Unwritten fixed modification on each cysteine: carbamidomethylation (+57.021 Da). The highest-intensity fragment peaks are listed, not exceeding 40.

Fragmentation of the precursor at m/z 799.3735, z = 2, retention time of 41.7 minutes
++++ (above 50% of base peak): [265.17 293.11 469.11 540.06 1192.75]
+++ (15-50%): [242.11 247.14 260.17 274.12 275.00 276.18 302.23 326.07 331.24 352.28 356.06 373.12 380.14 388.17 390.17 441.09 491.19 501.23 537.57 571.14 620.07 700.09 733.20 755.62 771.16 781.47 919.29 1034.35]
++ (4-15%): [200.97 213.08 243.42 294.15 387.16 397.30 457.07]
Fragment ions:
  390.17 y3
  491.19 y4
  620.07 y5
  733.20 y6
  919.29 y7
  1034.35 y8
  1192.75 y10
  293.11 b2
  373.12 y3-NH3
  275.00 b2-H2O
  388.17 b3-H2O
  265.17 a2
Best hit: EYISADWIETNEK
Confidence: very strong, 99%
Alternatives: n/a
PTMs: none
Calculated mass: 1596.7308 Da
Precursor error: +1.1 ppm
Intensity explained: 38%
Backbone bonds with an ion: 8 of 12
Taxon: Bacillus subtilis
Precursor neutral mass: 1596.732 Da
Residues whose order the peaks leave open: E1-Y2, S4-A5, N11-K13

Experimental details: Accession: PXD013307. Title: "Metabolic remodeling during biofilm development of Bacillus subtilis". The sample derives from Bacillus subtilis subsp. subtilis NCIB 3610 = ATCC 6051 = DSM 10. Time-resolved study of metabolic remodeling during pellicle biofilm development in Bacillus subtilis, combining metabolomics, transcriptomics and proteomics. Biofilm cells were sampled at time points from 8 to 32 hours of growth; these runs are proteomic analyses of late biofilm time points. Digest: trypsin. The spectra were recorded with HCD fragmentation. Low-resolution MS/MS; allow 0.5 m/z on fragment masses.